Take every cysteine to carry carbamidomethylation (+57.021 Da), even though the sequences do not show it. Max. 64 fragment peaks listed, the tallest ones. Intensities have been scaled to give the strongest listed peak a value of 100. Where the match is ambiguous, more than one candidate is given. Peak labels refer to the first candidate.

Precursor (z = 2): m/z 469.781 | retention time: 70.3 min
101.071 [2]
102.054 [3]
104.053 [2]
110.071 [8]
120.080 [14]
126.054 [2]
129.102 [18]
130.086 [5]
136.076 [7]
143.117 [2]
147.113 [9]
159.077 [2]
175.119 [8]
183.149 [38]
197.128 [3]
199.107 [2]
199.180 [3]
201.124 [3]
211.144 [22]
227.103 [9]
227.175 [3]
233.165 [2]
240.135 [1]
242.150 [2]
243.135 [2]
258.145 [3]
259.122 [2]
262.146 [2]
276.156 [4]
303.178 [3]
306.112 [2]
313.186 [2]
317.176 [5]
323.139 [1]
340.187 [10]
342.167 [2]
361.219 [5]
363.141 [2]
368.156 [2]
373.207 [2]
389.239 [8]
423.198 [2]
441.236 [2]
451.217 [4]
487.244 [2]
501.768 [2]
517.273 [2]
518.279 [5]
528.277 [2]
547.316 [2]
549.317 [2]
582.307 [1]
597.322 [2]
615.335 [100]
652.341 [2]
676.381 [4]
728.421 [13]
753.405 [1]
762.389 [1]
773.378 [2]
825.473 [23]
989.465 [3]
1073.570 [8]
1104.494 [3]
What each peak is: 147.113: y1 +K, 276.156: y2 +E, 389.239: y3 +L, 518.279: y4 +E, 615.335: y5 +P, 728.421: y6 +I, 825.473: y7 +P, 211.144: b2 +LP, 129.102: y1-18, 130.086: y1-17, 258.145: y2-18, 597.322: y5-18, 183.149: a2, 199.107: int. PE-28, 227.103: int. PE, 243.135: int. EL, 340.187: int. IPE, 102.054: imm E
Peptide call: LPIPELEK
P(correct): 99%
Bonds covered: 7 of 7
Observed mass: 937.547 Da

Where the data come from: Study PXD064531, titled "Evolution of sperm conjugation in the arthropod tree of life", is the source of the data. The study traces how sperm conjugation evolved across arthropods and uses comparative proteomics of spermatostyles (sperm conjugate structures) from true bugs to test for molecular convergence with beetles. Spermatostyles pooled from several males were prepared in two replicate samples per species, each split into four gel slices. Experimental condition: organism: Cuerna striata; material: spermatostyles (pooled from several males); extract: SDS-PAGE gel slice, in-gel tryptic digest; fraction: gel slice 2. The protease here was trypsin. Spectra from Orbitrap Fusion Lumos.